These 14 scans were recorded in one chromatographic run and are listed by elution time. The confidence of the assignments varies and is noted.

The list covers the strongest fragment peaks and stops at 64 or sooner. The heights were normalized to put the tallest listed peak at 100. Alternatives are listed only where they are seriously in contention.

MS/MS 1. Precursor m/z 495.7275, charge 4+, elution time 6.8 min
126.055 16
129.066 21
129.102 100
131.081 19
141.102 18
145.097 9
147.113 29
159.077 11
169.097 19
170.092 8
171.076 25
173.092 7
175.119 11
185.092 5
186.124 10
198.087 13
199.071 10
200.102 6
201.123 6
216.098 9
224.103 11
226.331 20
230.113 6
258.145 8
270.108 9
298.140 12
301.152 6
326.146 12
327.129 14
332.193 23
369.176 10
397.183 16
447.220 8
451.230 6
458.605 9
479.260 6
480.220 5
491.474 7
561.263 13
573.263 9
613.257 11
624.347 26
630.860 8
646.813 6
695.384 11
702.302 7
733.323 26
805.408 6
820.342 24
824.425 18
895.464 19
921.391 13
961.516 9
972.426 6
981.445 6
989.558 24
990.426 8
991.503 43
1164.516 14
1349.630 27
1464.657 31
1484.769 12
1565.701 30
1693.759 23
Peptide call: QSAGATN(+0.98)GKDKTSGDNDGQK (0.95)
PTMs: deamidation on N7
Theoretical neutral mass: 1978.8828 Da
Explained intensity: 48%
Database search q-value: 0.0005
Ion assignments: [(129.102, "y1-H2O"), (147.113, "y1"), (198.087, "b2-H2O"), (199.071, "b2-NH3"), (200.102, "internal AGA"), (216.098, "b2"), (230.113, "internal GAT"), (258.145, "y2-NH3"), (270.108, "b3-NH3"), (301.152, "internal N(+0.98)GK"), (326.146, "b4-H2O"), (327.129, "b4-NH3"), (332.193, "y3"), (397.183, "b5-H2O"), (447.220, "y4"), (491.474, "parent-NH3^4"), (561.263, "y5"), (613.257, "b7-H2O"), (646.813, "y12^2"), (820.342, "y8"), (921.391, "y9"), (1164.516, "y11"), (1349.630, "y13"), (1464.657, "y14"), (1565.701, "y15"), (1693.759, "y17")]

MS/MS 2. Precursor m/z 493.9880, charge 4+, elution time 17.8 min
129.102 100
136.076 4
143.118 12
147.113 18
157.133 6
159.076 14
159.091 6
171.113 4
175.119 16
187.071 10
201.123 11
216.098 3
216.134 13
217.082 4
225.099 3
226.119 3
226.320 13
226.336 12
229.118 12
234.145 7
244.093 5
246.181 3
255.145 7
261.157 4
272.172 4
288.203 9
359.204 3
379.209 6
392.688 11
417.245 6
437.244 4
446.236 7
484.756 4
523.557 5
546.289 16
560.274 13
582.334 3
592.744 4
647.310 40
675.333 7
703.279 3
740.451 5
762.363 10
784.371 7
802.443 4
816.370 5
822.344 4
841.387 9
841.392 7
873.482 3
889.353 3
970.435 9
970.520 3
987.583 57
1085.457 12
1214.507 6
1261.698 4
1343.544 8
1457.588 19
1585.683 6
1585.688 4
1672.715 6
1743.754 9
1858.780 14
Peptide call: unassigned

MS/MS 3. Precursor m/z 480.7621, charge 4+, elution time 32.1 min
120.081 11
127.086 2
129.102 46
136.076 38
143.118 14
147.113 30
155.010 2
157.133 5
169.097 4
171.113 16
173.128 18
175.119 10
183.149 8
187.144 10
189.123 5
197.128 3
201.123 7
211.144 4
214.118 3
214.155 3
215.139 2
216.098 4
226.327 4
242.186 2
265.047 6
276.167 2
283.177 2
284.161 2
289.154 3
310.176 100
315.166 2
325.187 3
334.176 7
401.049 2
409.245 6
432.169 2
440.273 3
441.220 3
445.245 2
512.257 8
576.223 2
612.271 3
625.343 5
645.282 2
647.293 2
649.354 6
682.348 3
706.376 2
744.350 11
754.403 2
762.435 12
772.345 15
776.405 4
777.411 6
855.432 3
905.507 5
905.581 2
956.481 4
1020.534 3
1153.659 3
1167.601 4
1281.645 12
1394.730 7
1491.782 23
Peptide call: VNTLPLNFDKAEHHRK with an M+1 precursor (0.99)
PTMs: none
Theoretical neutral mass: 1918.0173 Da
Explained intensity: 29%
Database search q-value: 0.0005
Ion assignments: [(120.081, "imm F"), (129.102, "y1-H2O"), (147.113, "y1"), (214.118, "b2"), (315.166, "b3"), (325.187, "internal PLN"), (440.273, "y3"), (706.376, "y5"), (777.411, "y6"), (905.507, "y7"), (1020.534, "y8"), (1167.601, "y9"), (1281.645, "y10"), (1394.730, "y11"), (1491.782, "y12")]

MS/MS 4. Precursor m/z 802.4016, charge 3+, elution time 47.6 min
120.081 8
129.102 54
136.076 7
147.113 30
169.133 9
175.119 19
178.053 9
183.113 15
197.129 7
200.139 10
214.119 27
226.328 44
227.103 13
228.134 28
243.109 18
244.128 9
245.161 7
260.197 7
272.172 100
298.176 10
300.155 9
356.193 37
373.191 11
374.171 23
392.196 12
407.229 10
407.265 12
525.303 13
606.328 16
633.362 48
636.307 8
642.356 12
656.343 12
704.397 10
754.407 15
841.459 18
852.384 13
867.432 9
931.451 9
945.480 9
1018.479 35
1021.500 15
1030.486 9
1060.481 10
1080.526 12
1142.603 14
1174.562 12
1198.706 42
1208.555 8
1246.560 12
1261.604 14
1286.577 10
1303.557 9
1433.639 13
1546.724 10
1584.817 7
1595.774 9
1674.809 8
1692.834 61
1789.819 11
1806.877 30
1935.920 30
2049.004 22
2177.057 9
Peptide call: LNQLENPPQREEDHAPEFIK with an M+1 precursor (0.99)
PTMs: none
Theoretical neutral mass: 2403.1819 Da
Explained intensity: 42%
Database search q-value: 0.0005
Ion assignments: [(120.081, "imm F"), (129.102, "y1-H2O"), (147.113, "y1"), (200.139, "a2"), (228.134, "b2"), (260.197, "y2"), (356.193, "b3"), (374.171, "internal PEF"), (407.265, "y3"), (633.362, "y5"), (704.397, "y6"), (841.459, "y7"), (1080.526, "y18-NH3^2"), (1546.724, "b13-NH3"), (1595.774, "y13"), (1674.809, "y14-H2O"), (1692.834, "y14"), (1806.877, "y15"), (1935.920, "y16"), (2049.004, "y17"), (2177.057, "y18")]

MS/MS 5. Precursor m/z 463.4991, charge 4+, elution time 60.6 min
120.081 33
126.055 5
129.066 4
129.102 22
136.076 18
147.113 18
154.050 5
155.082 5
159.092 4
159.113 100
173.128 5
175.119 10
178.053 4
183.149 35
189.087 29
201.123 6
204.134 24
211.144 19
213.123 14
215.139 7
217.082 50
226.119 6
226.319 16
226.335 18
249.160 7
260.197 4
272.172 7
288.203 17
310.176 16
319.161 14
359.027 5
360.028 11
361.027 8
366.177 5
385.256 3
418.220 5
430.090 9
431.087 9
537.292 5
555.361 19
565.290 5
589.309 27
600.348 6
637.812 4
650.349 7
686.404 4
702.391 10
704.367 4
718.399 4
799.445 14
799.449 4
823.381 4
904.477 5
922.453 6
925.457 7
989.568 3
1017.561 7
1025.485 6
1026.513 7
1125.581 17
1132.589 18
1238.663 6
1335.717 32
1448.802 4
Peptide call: SVSELPIVHRDWLN(+0.98)GK (0.99)
PTMs: deamidation on N14
Theoretical neutral mass: 1849.9686 Da
Explained intensity: 31%
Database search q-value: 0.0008
Ion assignments: [(129.102, "y1-H2O"), (147.113, "y1"), (159.092, "imm W"), (159.113, "a2"), (204.134, "y2"), (319.161, "y3"), (718.399, "internal PIVHRD"), (1026.513, "y8"), (1125.581, "y9"), (1238.663, "y10"), (1335.717, "y11"), (1448.802, "y12")]

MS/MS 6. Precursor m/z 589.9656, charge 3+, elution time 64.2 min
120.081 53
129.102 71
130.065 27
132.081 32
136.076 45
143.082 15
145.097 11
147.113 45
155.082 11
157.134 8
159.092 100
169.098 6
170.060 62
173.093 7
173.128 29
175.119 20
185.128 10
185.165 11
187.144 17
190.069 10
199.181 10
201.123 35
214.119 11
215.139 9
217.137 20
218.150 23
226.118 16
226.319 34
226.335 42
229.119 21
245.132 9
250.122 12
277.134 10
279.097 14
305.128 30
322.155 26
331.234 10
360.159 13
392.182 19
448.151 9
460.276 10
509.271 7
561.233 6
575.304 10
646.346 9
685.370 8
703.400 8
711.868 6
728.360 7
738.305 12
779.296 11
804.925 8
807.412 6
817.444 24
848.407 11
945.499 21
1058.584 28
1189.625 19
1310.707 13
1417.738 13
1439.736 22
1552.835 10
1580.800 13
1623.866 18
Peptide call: WYDLMIQNKDELAK with an M+1 precursor (0.99)
PTMs: none
Theoretical neutral mass: 1765.8709 Da
Explained intensity: 42%
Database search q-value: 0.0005
Ion assignments: [(129.102, "y1-H2O"), (136.076, "imm Y"), (147.113, "y1"), (159.092, "imm W"), (201.123, "y2-NH3"), (218.150, "y2"), (322.155, "a2"), (331.234, "y3"), (360.159, "internal DLM"), (392.182, "internal YDL"), (460.276, "y4"), (575.304, "y5"), (703.400, "y6"), (817.444, "y7"), (945.499, "y8"), (1058.584, "y9"), (1189.625, "y10"), (1417.738, "y12"), (1580.800, "y13")]

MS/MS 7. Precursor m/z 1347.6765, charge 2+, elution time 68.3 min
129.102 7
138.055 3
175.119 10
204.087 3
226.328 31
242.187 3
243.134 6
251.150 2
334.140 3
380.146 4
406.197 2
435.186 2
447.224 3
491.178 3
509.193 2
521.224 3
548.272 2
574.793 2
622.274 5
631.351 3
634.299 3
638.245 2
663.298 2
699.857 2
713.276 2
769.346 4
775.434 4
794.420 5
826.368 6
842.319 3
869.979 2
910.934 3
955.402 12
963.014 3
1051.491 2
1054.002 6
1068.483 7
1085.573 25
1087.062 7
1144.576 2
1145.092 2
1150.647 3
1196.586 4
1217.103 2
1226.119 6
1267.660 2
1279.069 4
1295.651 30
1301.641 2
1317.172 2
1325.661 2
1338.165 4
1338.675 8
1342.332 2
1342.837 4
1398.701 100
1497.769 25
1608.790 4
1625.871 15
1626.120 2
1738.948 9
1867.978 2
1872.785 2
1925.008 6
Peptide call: IEYDTFGELKVPTDKYYGAQTVR with an M+1 precursor (0.99)
PTMs: none
Theoretical neutral mass: 2692.3384 Da
Explained intensity: 77%
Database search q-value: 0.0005
Ion assignments: [(175.119, "y1"), (242.187, "internal LK"), (243.134, "b2"), (334.140, "internal FGE"), (380.146, "internal YDT"), (406.197, "b3"), (435.186, "internal TFGE"), (447.224, "internal FGEL"), (521.224, "b4"), (622.274, "b5"), (631.351, "y6"), (699.857, "y12^2"), (769.346, "b6"), (794.420, "y7"), (826.368, "b7"), (869.979, "y15^2"), (955.402, "b8"), (963.014, "y17^2"), (1051.491, "b18-H2O^2"), (1068.483, "b9"), (1085.573, "y9"), (1087.062, "y19^2"), (1144.576, "y20^2"), (1196.586, "b10"), (1217.103, "y21-H2O^2"), (1226.119, "y21^2"), (1267.660, "a11"), (1295.651, "b11"), (1301.641, "y11"), (1338.165, "parent-H2O^2"), (1338.675, "parent-NH3^2"), (1398.701, "y12"), (1497.769, "y13"), (1608.790, "b14"), (1625.871, "y14"), (1738.948, "y15"), (1867.978, "y16"), (1925.008, "y17")]

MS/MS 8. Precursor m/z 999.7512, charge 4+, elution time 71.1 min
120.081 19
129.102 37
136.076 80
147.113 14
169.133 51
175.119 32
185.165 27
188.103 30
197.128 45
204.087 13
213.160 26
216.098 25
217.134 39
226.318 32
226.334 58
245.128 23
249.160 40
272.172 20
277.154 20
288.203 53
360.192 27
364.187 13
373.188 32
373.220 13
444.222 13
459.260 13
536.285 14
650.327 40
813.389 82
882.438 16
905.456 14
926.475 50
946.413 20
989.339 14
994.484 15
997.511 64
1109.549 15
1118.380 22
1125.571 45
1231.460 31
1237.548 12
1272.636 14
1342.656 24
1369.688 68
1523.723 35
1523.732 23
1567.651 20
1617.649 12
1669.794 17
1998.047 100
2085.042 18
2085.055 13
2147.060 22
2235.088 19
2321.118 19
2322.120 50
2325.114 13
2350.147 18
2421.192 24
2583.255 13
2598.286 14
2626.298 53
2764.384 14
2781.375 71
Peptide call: IYSLSSNKPQRPVFSHENIQGGGEPFQALYNYTPR with an M+1 precursor (0.85)
PTMs: none
Theoretical neutral mass: 3993.9762 Da
Explained intensity: 39%
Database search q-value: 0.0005
Ion assignments: [(120.081, "imm F"), (136.076, "imm Y"), (175.119, "y1"), (249.160, "a2"), (272.172, "y2"), (277.154, "b2"), (364.187, "b3"), (373.188, "internal PFQ"), (373.220, "y3"), (444.222, "internal PFQA"), (459.260, "b4-H2O"), (536.285, "y4"), (650.327, "y5"), (813.389, "y6"), (926.475, "y7"), (997.511, "y8"), (1125.571, "y9"), (1272.636, "y10"), (1369.688, "y11"), (1669.794, "y15"), (2085.055, "b18"), (2626.298, "b24")]

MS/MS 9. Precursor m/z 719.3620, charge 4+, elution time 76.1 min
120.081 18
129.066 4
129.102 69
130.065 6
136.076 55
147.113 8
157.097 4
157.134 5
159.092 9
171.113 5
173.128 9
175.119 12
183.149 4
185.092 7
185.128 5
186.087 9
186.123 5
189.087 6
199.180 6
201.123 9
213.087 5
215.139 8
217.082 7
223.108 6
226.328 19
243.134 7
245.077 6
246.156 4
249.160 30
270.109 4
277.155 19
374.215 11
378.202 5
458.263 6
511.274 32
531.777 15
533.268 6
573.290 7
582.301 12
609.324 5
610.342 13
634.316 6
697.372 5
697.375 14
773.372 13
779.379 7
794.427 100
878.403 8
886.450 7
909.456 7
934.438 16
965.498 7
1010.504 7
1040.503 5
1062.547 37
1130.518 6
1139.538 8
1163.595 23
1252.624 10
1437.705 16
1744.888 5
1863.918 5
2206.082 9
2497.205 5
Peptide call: TDKLDEALEDYKSILETDPSVHQAR with an M+1 precursor (0.99)
PTMs: none
Theoretical neutral mass: 2872.4090 Da
Explained intensity: 50%
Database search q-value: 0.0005
Ion assignments: [(136.076, "imm Y"), (157.097, "internal PS-CO"), (157.134, "internal AL-CO"), (173.128, "internal SI-CO"), (175.119, "y1"), (185.092, "internal PS"), (185.128, "internal AL"), (189.087, "a2"), (201.123, "internal SI"), (213.087, "internal DP"), (215.139, "internal LE-CO"), (217.082, "b2"), (243.134, "internal LE"), (245.077, "internal DE"), (246.156, "y2"), (374.215, "y3"), (458.263, "b4"), (511.274, "y4"), (573.290, "b5"), (610.342, "y5"), (697.375, "y6"), (773.372, "b7"), (794.427, "y7"), (886.450, "b8"), (909.456, "y8"), (1010.504, "y9"), (1040.503, "b18^2"), (1130.518, "b10"), (1139.538, "y10"), (1252.624, "y11"), (1863.918, "b16")]

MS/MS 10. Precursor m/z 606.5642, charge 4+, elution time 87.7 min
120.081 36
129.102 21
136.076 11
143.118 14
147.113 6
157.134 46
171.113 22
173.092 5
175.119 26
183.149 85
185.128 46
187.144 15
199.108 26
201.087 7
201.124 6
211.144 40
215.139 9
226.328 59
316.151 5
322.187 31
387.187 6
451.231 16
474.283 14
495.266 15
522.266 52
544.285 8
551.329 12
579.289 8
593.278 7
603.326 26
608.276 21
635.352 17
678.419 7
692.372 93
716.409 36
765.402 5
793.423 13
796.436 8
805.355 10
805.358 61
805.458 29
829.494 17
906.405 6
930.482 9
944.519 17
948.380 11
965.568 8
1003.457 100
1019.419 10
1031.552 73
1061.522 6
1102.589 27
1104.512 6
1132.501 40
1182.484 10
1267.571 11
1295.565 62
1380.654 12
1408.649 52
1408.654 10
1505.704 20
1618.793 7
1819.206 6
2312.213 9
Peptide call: IANDHSLN(+0.98)HEYLPILGLAEFR (0.50); alternatively IAN(+0.98)DHSLNHEYLPILGLAEFR (0.45)
Positional isomers that this scan does not fully resolve.
Ion assignments for the first candidate: [(120.081, "imm F"), (136.076, "imm Y"), (143.118, "internal LG-CO"), (157.134, "a2"), (171.113, "internal LG"), (173.092, "internal AE-CO"), (175.119, "y1"), (183.149, "internal LP-CO"), (185.128, "b2"), (201.087, "internal AE"), (201.124, "internal SL"), (211.144, "internal LP"), (316.151, "internal SLN(+0.98)"), (322.187, "y2"), (451.231, "y3"), (522.266, "y4"), (635.352, "y5"), (692.372, "y6"), (805.458, "y7"), (1003.457, "b9"), (1104.512, "a10"), (1132.501, "b10"), (1267.571, "a11"), (1295.565, "b11"), (1380.654, "a12"), (1408.649, "b12"), (1505.704, "b13"), (1618.793, "b14")]

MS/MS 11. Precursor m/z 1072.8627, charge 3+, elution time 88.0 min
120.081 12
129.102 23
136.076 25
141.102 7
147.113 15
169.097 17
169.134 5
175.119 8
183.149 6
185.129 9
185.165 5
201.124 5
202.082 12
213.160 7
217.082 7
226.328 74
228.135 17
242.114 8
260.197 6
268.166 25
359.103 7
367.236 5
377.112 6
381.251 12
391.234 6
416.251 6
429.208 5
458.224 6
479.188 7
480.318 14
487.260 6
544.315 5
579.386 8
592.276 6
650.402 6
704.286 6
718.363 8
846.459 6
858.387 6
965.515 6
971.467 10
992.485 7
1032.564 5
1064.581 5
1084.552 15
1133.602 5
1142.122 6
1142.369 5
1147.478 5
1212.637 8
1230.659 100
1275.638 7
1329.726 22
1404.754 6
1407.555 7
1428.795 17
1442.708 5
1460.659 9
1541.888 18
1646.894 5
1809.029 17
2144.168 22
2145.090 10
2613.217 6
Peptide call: INSNYEFC(+57.02)DTYPAVIVVPTSVKDDDLLK with an M+1 precursor (0.98)
PTMs: carbamidomethylation on C8
Theoretical neutral mass: 3214.5744 Da
Explained intensity: 64%
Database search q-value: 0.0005
Ion assignments: [(120.081, "imm F"), (129.102, "y1-H2O"), (136.076, "imm Y"), (141.102, "internal PA-CO"), (147.113, "y1"), (169.097, "internal PA"), (185.165, "internal VI-CO"), (202.082, "internal NS"), (213.160, "internal VI"), (217.082, "internal DT"), (228.135, "b2"), (260.197, "y2"), (268.166, "internal PAV"), (359.103, "internal C(+57.02)DT-H2O"), (377.112, "internal C(+57.02)DT"), (381.251, "internal PAVI"), (416.251, "internal TSVK"), (429.208, "b4"), (458.224, "internal VKDD"), (479.188, "internal NSNY"), (480.318, "internal PAVIV"), (579.386, "internal PAVIVV"), (592.276, "b5"), (704.286, "b6-NH3"), (718.363, "y6"), (846.459, "y7"), (1032.564, "y9"), (1133.602, "y10"), (1212.637, "y11-H2O"), (1230.659, "y11"), (1329.726, "y12"), (1407.555, "b11"), (1428.795, "y13"), (1442.708, "y25-NH3^2"), (1541.888, "y14"), (1809.029, "y17")]

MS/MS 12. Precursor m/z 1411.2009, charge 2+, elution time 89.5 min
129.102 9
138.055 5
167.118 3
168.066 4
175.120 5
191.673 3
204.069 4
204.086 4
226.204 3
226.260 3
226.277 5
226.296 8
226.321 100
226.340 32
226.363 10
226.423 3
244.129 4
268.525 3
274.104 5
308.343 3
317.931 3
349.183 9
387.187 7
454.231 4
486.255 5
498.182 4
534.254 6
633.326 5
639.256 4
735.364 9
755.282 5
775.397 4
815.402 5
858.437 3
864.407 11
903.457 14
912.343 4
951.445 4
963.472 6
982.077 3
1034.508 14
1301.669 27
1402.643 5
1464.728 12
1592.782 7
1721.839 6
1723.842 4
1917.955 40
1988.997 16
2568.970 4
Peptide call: VSGELFAQAPVEQYPGIAVETVADSSR with an M+1 precursor (0.98)
PTMs: none
Theoretical neutral mass: 2819.3978 Da
Explained intensity: 45%
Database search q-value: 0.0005
Ion assignments: [(175.120, "y1"), (244.129, "b3"), (274.104, "internal SGE"), (349.183, "y3"), (387.187, "internal SGEL"), (454.231, "internal PVEQ"), (486.255, "b5"), (633.326, "b6"), (735.364, "y7"), (815.402, "b8-NH3"), (864.407, "y8"), (903.457, "b9"), (963.472, "y9"), (1034.508, "y10"), (1301.669, "y13"), (1464.728, "y14"), (1592.782, "y15"), (1721.839, "y16"), (1917.955, "y18"), (1988.997, "y19")]

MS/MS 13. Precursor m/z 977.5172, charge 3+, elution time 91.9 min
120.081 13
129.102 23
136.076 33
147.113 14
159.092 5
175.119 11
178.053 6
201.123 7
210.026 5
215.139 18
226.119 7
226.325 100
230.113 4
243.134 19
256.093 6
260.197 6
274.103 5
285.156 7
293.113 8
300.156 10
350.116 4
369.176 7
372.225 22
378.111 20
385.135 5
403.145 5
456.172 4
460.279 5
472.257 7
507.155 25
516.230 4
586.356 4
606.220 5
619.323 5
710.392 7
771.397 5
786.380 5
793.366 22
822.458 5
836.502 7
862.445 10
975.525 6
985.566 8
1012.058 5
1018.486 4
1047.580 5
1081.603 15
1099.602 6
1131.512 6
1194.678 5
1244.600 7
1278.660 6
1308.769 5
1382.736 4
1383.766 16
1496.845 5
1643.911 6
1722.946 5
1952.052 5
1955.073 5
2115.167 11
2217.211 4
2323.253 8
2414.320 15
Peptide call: IEGSEPTTPFNLFIGNLNPNKSVAELK with an M+1 precursor (0.90)
PTMs: none
Theoretical neutral mass: 2928.5233 Da
Explained intensity: 38%
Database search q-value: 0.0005
Ion assignments: [(120.081, "imm F"), (129.102, "y1-H2O"), (147.113, "y1"), (215.139, "a2"), (243.134, "b2"), (256.093, "internal EGS-H2O"), (260.197, "y2"), (274.103, "internal EGS"), (285.156, "internal IGN"), (300.156, "b3"), (369.176, "b4-H2O"), (403.145, "internal EGSE"), (460.279, "y4"), (472.257, "internal PFNL"), (516.230, "b5"), (619.323, "internal PFNLF"), (822.458, "y15^2"), (985.566, "y9"), (1081.603, "y10-H2O"), (1099.602, "y10"), (1194.678, "y11-H2O"), (1383.766, "y13"), (1496.845, "y14"), (1643.911, "y15"), (2115.167, "y19"), (2414.320, "y22")]

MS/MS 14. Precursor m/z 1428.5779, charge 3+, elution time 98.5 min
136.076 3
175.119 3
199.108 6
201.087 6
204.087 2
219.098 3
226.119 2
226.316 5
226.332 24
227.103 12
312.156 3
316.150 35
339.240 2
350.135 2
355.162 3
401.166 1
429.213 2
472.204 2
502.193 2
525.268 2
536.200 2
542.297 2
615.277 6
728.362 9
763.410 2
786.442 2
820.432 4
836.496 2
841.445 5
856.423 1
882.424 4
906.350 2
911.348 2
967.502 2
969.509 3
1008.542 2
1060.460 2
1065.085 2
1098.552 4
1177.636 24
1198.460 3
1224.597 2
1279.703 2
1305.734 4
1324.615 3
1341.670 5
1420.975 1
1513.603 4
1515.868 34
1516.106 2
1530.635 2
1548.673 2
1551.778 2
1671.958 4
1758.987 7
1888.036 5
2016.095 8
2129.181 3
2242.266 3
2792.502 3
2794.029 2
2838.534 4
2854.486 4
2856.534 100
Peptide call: GEEGYPQEGILEDMPVDPSSEAYEM(+15.99)PSEEGYQDYEPEA with an M+1 precursor (0.55)
Ion assignments: [(136.076, "imm Y"), (201.087, "y2-H2O"), (219.098, "y2"), (316.150, "y3"), (536.200, "b5"), (1060.460, "b10"), (1513.603, "y13"), (1530.635, "b14-H2O")]

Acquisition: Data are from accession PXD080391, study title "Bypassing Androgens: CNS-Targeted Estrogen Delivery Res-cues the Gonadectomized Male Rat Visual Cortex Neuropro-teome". The sample was sourced from Rattus norvegicus. Peptides were produced with trypsin as the protease. Mass spectrometer used: Orbitrap Exploris 480.